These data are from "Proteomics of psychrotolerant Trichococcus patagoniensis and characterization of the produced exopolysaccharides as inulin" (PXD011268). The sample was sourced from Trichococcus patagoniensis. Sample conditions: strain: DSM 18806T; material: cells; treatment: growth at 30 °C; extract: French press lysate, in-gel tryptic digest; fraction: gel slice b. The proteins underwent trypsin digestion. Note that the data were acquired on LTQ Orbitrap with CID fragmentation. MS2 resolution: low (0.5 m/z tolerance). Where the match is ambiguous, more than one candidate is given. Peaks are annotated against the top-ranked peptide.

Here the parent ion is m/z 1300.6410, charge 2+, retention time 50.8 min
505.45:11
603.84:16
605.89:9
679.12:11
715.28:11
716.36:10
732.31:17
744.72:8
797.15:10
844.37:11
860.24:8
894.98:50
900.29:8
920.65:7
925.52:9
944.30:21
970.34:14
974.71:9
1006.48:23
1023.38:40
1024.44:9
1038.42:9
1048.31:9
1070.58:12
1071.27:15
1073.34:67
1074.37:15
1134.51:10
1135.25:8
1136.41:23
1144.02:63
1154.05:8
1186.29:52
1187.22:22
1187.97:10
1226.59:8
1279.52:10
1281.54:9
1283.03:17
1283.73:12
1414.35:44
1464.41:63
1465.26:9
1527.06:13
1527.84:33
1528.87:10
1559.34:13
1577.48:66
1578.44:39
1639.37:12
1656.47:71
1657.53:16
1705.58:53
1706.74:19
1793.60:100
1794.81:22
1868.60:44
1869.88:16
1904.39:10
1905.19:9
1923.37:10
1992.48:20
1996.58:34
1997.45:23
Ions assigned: 603.84 (y6) | 732.31 (y7) | 894.98 (y8) | 1023.38 (y9) | 1136.41 (y10) | 1414.35 (y12) | 1527.84 (y13) | 1656.47 (y14) | 1793.60 (y15) | 1992.48 (y17) | 1070.58 (y18^2) | 1144.02 (y19^2) | 679.12 (b6) | 944.30 (b8) | 1073.34 (b9) | 1186.29 (b10) | 1464.41 (b12) | 1577.48 (b13) | 1705.58 (b14) | 1868.60 (b15) | 1996.58 (b16) | 1048.31 (b17^2) | 1134.51 (b19^2) | 1024.44 (y9 isotope) | 1074.37 (b9 isotope) | 1187.22 (b10 isotope) | 1465.26 (b12 isotope) | 1528.87 (y13 isotope) | 1578.44 (b13 isotope) | 1657.53 (y14 isotope) | 1706.74 (b14 isotope) | 1997.45 (b16 isotope)
First choice: ALEFFAQHELDYIQYQVTAADK, probability 99%
Modified residues: none
Elemental formula: C120H174N28O37
From protein: Glucose-6-phosphate isomerase (pgi, A0A2T5IJ61)
Residues: 11-32
Organism: Trichococcus patagoniensis